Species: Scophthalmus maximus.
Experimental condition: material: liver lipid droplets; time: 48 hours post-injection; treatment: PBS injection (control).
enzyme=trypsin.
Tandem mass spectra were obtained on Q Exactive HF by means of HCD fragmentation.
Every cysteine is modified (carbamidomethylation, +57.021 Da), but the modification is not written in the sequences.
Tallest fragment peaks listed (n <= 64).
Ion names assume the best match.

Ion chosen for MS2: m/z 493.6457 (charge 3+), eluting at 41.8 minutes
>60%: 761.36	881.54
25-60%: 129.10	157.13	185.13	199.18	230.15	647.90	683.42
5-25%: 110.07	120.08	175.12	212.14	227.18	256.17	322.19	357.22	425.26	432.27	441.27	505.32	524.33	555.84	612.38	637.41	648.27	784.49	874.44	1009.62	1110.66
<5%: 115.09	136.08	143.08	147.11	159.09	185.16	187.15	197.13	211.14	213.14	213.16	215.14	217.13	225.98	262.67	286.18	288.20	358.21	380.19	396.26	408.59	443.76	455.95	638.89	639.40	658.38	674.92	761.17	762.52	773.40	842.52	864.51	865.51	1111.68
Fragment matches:
| m/z | ion |
|---|---|
| 175.12 | y1 |
| 288.20 | y2 |
| 425.26 | y3 |
| 213.14 | y3++ |
| 524.33 | y4 |
| 262.67 | y4++ |
| 637.41 | y5 |
| 784.49 | y6 |
| 881.54 | y7 |
| 441.27 | y7++ |
| 1009.62 | y8 |
| 505.32 | y8++ |
| 555.84 | y9++ |
| 612.38 | y10++ |
| 408.59 | y10+++ |
| 647.90 | y11++ |
| 432.27 | y11+++ |
| 683.42 | y12++ |
| 455.95 | y12+++ |
| 185.13 | b2 |
| 256.17 | b3 |
| 842.52 | b8 |
| 864.51 | y7-NH3 |
| 638.89 | y11-H2O++ |
| 639.40 | y11-NH3++ |
| 157.13 | a2 |
| 115.09 | int(AA-CO) |
| 143.08 | int(AA) |
| 185.16 | int(LV-CO) |
| 187.15 | int(LT-CO) |
| 197.13 | int(LT-H2O) |
| 212.14 | int(TK-H2O) |
| 213.16 | int(LV) |
| 215.14 | int(LT) |
| 230.15 | int(TK) |
| 286.18 | int(ALT) |
| 357.22 | int(AALT) |
| 358.21 | int(PFL) |
| 110.07 | immonium H |
| 120.08 | immonium F |
First choice: LAALTKPFLVHLR, 99%
Chemical formula: C71H119N19O15; Monoisotopic mass: 1477.9133 Da; Error: +1.3 ppm; Bond coverage: 12 of 12; Observed mass: 1477.915 Da; Order not fixed by the main ion series: none